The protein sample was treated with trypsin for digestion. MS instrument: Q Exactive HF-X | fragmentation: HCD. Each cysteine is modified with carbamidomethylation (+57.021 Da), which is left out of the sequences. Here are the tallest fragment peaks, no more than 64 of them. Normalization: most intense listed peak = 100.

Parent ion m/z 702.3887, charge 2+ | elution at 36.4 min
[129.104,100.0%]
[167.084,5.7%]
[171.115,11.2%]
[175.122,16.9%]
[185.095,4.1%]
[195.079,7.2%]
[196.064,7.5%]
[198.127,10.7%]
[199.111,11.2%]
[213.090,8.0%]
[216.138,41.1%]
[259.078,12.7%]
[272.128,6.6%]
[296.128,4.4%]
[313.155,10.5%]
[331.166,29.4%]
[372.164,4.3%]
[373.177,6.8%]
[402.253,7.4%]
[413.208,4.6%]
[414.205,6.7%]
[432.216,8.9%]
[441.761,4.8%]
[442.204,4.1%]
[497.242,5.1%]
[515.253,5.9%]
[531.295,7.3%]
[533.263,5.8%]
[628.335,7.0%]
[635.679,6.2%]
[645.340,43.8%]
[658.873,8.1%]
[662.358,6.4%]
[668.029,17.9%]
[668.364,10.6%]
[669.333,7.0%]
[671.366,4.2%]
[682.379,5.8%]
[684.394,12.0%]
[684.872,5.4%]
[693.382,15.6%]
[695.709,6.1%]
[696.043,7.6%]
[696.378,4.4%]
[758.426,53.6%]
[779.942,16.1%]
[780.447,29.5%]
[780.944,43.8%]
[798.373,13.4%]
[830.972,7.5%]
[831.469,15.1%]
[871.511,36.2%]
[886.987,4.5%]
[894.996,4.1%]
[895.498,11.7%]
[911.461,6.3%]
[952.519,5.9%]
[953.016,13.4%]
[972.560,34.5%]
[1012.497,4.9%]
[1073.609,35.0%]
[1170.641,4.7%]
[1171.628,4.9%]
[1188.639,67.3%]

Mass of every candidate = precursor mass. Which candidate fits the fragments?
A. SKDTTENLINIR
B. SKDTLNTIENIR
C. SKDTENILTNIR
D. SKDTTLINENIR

Answer: D
In terms of matched b and y ions, the counts are 11 for A, 10 for B, 9 for C and 14 for D.

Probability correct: 0.99
Explained peaks: y1+ (175.122) | b2-H2O+ (198.127) | b2-NH3+ (199.111) | b2+ (216.138) | b3-H2O+ (313.155) | b3+ (331.166) | y3+ (402.253) | b4-H2O+ (414.205) | b4+ (432.216) | b5-H2O+ (515.253) | y4+ (531.295) | b5+ (533.263) | b6-H2O+ (628.335) | y5+ (645.340) | y11++ (658.873) | p-H2O++ (693.382) | y6+ (758.426) | y7+ (871.511) | y8+ (972.560) | y9+ (1073.609) | y10+ (1188.639)